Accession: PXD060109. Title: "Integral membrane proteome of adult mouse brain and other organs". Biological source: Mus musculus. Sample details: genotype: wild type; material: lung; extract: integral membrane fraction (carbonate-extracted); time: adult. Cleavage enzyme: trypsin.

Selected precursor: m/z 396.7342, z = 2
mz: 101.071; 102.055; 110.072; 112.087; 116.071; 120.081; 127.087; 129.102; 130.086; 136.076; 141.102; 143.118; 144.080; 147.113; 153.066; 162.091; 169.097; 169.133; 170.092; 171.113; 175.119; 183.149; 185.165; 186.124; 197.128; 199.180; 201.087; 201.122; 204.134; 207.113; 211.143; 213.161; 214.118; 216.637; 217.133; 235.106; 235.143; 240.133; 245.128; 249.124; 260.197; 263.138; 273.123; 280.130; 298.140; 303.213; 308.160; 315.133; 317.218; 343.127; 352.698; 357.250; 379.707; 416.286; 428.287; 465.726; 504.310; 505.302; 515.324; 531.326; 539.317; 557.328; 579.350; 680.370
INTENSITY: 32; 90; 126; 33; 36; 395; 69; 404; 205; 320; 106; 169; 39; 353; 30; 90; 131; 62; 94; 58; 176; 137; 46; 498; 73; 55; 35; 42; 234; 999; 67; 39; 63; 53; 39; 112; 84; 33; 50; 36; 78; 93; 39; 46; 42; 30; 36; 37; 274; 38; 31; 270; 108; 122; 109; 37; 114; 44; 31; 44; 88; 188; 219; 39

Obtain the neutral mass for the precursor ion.
791.454 Da; that is (m/z − 1.00728) times 2.

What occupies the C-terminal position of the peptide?
That is lysine (K).

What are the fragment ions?
186.124 = a2, 129.102 = y1-H2O, 147.113 = y1, 136.076 = imm. Y, 317.218 = y3, 204.134 = y2, 579.350 = y5, 130.086 = y1-NH3, 416.286 = y4, 214.118 = b2

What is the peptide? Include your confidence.
1. NVYVLGK (confidence 0.98)

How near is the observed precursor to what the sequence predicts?
The computed m/z is 396.7343; the error is therefore -0.4 ppm.